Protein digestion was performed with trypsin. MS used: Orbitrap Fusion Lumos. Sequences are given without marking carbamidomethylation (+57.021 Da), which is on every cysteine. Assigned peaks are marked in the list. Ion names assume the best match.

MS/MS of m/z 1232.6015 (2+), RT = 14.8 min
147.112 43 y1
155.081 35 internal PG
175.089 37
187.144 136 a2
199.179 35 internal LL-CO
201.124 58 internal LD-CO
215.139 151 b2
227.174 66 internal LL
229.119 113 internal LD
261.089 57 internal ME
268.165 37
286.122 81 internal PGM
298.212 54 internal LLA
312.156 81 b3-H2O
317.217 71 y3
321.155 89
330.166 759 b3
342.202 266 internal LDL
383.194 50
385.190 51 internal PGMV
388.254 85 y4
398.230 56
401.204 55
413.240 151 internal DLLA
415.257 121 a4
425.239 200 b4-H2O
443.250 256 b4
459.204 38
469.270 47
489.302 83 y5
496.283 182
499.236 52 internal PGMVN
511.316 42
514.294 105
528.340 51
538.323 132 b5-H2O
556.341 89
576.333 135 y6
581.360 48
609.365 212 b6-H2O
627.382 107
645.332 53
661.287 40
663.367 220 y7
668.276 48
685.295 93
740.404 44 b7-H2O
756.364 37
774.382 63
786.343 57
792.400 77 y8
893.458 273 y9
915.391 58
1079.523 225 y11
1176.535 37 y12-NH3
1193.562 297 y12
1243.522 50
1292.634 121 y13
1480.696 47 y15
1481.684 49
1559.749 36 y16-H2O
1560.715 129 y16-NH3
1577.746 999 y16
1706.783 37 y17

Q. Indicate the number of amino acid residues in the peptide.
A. Residues: 24.

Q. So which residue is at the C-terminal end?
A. Lysine, written K.

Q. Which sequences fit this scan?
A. {"TLDLLAMEPGMVNGETESSTAGLK": "99%"}